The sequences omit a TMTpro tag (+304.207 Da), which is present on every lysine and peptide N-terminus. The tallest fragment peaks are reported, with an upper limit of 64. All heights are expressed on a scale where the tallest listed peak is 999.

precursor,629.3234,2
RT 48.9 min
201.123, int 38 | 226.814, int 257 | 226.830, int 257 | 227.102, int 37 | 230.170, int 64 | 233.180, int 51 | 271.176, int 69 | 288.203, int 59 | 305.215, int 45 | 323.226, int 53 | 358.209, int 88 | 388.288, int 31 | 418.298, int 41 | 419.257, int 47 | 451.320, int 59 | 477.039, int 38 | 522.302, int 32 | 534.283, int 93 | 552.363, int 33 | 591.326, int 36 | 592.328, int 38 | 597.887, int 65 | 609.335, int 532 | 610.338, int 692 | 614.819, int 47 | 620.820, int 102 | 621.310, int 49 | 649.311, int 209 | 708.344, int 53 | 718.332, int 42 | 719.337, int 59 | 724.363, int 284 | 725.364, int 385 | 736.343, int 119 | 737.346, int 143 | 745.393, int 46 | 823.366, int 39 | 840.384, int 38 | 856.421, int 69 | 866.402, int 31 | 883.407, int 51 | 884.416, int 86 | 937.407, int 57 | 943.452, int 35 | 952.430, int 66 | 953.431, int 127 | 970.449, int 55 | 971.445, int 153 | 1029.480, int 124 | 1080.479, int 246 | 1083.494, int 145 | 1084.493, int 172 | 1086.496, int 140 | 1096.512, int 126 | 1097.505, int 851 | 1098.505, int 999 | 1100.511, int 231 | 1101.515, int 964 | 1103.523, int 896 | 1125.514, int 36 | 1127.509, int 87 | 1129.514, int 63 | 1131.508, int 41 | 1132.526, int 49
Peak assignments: 609.335 (y5), 724.363 (y6), 649.311 (b3), 736.343 (b4), 534.283 (b2), 358.209 (y3-NH3), 271.176 (y2-NH3), 952.430 (b6-H2O), 288.203 (y2), 970.449 (b6), 708.344 (a4), 883.407 (b5), 621.310 (a3), 419.257 (b1), 305.215 (cleaved tag), 718.332 (b4-H2O), 591.326 (y5-H2O), 522.302 (y4)
Sequences that fit:
1. NDDSFSIR (confidence 0.80)
2. NDDSFSLR (confidence 0.20)
These differ only by I and L, which have the same mass.
Neutral mass: 1256.632 Da

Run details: Sample species: Bdellovibrio bacteriovorus HD100. Experimental condition: strain: HD100 and K-12 MG1655; material: cell pellet; genotype: wild type; medium: Ca/HEPES buffer. The proteins underwent trypsin digestion. Acquisition instrument: Orbitrap Fusion Lumos.